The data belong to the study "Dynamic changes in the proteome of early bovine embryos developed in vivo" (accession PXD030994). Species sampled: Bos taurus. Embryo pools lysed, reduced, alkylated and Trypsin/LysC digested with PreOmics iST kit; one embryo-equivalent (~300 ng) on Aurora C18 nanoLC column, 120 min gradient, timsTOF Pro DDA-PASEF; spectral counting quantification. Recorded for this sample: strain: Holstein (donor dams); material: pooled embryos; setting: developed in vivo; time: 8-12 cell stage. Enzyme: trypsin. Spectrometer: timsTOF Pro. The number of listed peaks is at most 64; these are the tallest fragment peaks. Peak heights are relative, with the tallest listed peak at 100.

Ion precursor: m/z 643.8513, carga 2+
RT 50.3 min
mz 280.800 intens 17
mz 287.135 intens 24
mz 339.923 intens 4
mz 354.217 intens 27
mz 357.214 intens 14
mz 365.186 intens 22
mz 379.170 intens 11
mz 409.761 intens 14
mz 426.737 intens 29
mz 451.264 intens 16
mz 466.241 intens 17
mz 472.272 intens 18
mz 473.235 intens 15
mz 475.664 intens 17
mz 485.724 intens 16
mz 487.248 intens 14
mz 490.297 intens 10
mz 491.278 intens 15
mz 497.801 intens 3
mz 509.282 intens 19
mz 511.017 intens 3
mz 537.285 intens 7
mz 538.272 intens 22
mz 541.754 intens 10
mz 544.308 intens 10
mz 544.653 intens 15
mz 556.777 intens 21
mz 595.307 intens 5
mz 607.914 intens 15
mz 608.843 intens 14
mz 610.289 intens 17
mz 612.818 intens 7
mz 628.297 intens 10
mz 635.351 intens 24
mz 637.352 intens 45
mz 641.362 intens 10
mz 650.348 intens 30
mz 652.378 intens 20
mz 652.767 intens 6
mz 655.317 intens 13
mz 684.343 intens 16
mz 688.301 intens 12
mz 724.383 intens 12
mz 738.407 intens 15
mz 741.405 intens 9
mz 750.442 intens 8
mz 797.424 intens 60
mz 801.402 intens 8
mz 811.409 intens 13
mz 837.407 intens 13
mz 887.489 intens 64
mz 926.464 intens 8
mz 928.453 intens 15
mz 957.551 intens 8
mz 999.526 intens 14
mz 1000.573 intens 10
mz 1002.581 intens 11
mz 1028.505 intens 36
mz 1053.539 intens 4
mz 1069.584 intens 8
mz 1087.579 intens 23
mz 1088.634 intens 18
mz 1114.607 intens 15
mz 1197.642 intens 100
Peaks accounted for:
y4	490.297
y5 +F	637.352
y6 +L	750.442
y7 +H	887.489
y8 +L	1000.573
y9^2+ +S	544.308
b3 +AQS	287.135
b5 +LH	537.285
b6 +L	650.348
b7 +F	797.424
b8 +E	926.464
y4-H2O	472.272
y9-H2O	1069.584
y10-H2O	1197.642
a5	509.282
parent-NH3^2+	635.351
SLHL internal	451.264
QSLH internal	466.241
Match: AQSLHLFETLK (0.90)
Elemental formula: C59H95N15O17 | Explained intensity: 43% | Cleavages seen: 7 of 10 | From protein: NBAS subunit of NRZ tethering complex (NBAS, A0A3Q1MF39) | Location: 1501-1511 | Organism: Bos taurus